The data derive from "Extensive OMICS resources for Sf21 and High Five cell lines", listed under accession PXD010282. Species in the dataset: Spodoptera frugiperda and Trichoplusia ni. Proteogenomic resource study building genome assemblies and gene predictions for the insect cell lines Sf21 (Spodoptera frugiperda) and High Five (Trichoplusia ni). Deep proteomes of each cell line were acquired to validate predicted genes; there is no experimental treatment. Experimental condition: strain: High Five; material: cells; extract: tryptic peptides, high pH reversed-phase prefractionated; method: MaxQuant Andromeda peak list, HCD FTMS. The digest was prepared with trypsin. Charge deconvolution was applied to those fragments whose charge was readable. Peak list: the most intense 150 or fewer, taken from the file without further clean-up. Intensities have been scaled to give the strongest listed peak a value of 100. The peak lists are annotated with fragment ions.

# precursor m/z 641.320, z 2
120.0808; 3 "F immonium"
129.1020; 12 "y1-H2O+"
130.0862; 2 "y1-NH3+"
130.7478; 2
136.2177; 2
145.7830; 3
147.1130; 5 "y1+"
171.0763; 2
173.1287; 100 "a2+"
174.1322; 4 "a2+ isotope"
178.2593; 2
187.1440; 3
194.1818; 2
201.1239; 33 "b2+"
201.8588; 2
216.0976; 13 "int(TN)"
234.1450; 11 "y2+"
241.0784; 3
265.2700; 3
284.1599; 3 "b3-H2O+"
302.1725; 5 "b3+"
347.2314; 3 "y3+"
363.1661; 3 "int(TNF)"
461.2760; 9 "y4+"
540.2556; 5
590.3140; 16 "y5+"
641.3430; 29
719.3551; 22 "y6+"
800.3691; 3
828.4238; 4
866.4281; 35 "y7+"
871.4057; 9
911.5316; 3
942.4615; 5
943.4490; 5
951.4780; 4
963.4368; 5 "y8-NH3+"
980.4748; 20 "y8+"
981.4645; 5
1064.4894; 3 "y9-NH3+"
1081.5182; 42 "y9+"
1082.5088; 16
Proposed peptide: SITNFEENLSK, confident
Modified residues: none
Elemental formula: C55H88N14O21
Calculated mass: 1280.6248 Da
Explained intensity: 76%
Cleavages seen: 9 of 10
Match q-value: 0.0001